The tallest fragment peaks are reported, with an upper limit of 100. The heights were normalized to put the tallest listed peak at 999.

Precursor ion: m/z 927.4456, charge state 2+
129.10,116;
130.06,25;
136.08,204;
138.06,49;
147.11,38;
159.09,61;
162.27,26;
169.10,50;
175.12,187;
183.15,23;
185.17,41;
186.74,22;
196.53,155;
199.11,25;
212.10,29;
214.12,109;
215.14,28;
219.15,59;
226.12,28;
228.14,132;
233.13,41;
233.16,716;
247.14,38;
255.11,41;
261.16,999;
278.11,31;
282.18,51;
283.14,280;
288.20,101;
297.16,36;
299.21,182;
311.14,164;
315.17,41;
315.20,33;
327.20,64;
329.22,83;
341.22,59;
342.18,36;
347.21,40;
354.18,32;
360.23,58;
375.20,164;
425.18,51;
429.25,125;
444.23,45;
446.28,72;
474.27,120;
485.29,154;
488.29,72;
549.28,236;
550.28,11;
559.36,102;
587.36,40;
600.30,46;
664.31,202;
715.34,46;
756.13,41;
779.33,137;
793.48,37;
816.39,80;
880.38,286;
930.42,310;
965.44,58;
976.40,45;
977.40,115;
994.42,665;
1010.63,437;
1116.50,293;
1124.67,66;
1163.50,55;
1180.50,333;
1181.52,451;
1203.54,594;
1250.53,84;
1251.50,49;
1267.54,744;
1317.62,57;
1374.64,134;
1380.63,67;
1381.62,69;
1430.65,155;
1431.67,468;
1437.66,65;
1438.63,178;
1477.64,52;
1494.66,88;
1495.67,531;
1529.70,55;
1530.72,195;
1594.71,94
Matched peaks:
- 159.09: Imm-W
- 175.12: y1
- 214.12: int VGG
- 219.15: int FV-CO
- 228.14: int GGL
- 233.16: a2
- 247.14: int FV
- 261.16: b2
- 288.20: y2
- 315.17: int GGLS
- 327.20: int VGGL
- 360.23: b3
- 444.23: int GLSW
- 446.28: a5
- 474.27: b5
- 549.28: y4
- 559.36: a6
- 587.36: b6
- 664.31: y5
- 715.34: y6-CH4SO
- 779.33: y6
- 880.38: y7
- 976.40: y8-H2O
- 977.40: y8-NH3
- 994.42: y8
- 1116.50: y9-CH4SO
- 1163.50: y9-NH3
- 1180.50: y9
- 1203.54: y10-CH4SO
- 1250.53: y10-NH3
- 1267.54: y10
- 1380.63: y11
- 1437.66: y12
- 1477.64: y13-NH3
- 1494.66: y13
Proposed sequence: LFVGGLSWNTDDNM[Oxidation]LR, 99%
Modified residues: oxidation on M14
Elemental formula: C81H124N22O26S
Intensity explained: 54%
Backbone bonds with an ion: 13 of 15
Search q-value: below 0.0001
Order not fixed by the main ion series: L1-F2, N13-M14

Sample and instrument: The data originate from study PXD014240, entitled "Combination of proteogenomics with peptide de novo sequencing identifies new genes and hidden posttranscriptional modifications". Organism: Sordaria macrospora. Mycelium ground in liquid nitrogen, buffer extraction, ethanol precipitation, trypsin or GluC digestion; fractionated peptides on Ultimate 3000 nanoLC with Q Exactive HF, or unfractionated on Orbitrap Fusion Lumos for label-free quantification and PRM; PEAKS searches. Conditions of this sample: strain: R19027 (wild type); genotype: wild type; genome: PRJNA391581; material: mycelium; time: 7 days; medium: BMM liquid medium; method: trypsin digestion, pH 8. Protease used: trypsin.